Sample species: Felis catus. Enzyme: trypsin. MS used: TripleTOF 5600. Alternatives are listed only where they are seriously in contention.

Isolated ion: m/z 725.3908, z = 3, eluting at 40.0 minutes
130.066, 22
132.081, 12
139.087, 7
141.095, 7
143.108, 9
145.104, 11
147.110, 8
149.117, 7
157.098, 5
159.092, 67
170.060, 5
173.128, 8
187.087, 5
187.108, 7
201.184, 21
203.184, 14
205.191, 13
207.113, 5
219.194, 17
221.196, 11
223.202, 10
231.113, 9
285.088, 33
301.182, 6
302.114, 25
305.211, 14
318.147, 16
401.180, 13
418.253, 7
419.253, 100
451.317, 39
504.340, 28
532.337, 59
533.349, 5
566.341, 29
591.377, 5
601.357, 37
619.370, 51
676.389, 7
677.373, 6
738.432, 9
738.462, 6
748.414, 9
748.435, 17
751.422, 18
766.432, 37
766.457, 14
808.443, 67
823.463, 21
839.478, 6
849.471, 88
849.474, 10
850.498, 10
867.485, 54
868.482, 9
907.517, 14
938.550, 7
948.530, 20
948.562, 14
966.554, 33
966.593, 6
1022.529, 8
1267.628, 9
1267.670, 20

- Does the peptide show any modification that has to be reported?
  Yes, it bears an iTRAQ 8-plex tag on the N-terminus and an iTRAQ 8-plex tag on K14.

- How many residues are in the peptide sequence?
  It has 14 residues.

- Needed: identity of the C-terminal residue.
  That is lysine (K).

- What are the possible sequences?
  {"(itraq8)-NISFTVWDVGGQDK(itraq8)": 0.99}

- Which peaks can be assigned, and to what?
  451.317 is y1+, 566.341 is y2+, 751.422 is y4+, 808.443 is y5+, 907.517 is y6+, 1022.529 is y7+, 419.253 is b1+, 532.337 is b2+, 619.370 is b3+, 766.432 is b4+, 867.485 is b5+, 966.554 is b6+, 1267.670 is b8+, 676.389 is y3-H2O+, 677.373 is y3-NH3+, 601.357 is b3-H2O+, 748.435 is b4-H2O+, 849.474 is b5-H2O+, 504.340 is a2+, 591.377 is a3+, 157.098 is int(VG), 302.114 is int(WD), 401.180 is int(VWD), 159.092 is immonium W, 305.211 is intact tag, 868.482 is b5+ isotope

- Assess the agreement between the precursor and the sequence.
  The theoretical m/z is 725.3949, which gives an error of -5.7 ppm.